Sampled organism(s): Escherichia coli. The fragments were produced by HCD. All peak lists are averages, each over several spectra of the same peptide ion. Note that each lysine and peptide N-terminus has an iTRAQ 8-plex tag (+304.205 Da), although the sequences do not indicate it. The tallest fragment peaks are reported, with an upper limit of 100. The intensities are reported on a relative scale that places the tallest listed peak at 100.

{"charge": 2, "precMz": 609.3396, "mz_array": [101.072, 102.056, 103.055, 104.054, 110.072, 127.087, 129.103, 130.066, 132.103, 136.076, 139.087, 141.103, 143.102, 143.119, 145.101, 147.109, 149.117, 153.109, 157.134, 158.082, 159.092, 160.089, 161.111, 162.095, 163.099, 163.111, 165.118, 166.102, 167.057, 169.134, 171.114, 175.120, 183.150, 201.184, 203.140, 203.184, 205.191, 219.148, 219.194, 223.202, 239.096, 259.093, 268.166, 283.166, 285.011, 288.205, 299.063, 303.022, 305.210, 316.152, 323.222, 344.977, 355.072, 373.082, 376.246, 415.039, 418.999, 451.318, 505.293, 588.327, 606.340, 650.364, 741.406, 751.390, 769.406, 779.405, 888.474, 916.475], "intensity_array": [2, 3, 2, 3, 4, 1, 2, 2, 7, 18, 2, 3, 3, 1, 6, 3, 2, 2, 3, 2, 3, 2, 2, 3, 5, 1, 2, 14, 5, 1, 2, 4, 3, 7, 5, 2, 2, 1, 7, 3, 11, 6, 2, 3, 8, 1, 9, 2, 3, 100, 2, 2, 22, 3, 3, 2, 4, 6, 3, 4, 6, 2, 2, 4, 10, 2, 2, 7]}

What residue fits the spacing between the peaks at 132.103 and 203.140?
For a gap of 71.037, the match is alanine (A), with residue mass 71.037.

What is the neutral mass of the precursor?
The calculation (m/z − 1.00728) × 2 returns 1216.665 Da.

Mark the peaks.
* 102.056 = immonium E
* 132.103 = y1
* 136.076 = immonium Y
* 203.140 = y2
* 305.210 = intact tag
* 376.246 = b1
* 505.293 = b2
* 588.327 = b3-H2O
* 606.340 = b3
* 741.406 = a4
* 751.390 = b4-H2O
* 769.406 = b4
* 888.474 = a5
* 916.475 = b5

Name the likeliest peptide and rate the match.
AETYFVAL, very high, 99%

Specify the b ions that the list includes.
b1, b2, b3, b4 and b5.

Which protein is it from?
Osmotically-inducible putative lipoprotein OsmE (osmE, P0ADB1), residues 80 to 87.